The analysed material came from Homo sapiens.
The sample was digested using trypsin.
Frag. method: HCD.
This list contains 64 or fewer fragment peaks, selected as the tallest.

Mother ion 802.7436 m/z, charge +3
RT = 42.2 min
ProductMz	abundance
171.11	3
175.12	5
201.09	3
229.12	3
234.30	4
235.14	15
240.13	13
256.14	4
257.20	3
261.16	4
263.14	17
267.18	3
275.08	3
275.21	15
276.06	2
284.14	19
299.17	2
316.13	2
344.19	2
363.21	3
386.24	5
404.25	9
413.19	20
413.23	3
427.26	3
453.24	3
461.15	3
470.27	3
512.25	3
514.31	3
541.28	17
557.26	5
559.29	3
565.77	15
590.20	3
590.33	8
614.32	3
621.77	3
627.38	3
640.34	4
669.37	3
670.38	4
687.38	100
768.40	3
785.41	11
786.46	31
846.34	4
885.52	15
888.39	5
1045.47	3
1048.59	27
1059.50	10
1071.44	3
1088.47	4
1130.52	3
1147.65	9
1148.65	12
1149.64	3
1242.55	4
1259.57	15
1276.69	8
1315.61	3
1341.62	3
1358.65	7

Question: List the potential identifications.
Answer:
- [Carbamyl]-KLGQSLDC[Carbamidomethyl]NAEVYVVPWEKK, 99%

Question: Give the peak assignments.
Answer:
687.38	y5+
786.46	y6+
1048.59	y8+
413.19	int. PWE
284.14	int. PW
541.28	int. PWEK
263.14	int. VY
885.52	y7+
565.77	b10++
275.21	y2+
1259.57	b11+
235.14	int. VY-CO
1148.65	y9+ 13C
785.41	b7+
1059.50	b9+
1147.65	y9+
404.25	y3+
1276.69	y10+
590.33	y4+
1358.65	b12+
557.26	b10-NH3++
386.24	y3-H2O+
670.38	b6+
256.14	int. PW-CO
1242.55	b11-NH3+
257.20	a2+
768.40	b7-NH3+
1130.52	b10+
461.15	int. DC[Carbamidomethyl]NA
621.77	b11-NH3++
171.11	int. LG
669.37	y5-H2O+
470.27	b4+
512.25	int. VPWE
275.08	int. C[Carbamidomethyl]N
267.18	b2-H2O+
201.09	int. AE
453.24	b4-NH3+
1341.62	b12-NH3+
229.12	int. LD
276.06	int. DC[Carbamidomethyl]
299.17	int. LGQ
344.19	y5++
316.13	int. WE

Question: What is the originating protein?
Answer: Kininogen-1 (KNG1, P01042), residues 344 to 363.

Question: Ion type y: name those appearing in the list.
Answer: y2, y3, y4, y5, y6, y7, y8, y9 and y10.

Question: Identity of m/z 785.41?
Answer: m/z 785.41 is identified as b7+, representing the first 7 residues (KLGQSLD), charge 1+.

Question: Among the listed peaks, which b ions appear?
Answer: b4, b6, b7, b9, b10, b11 and b12.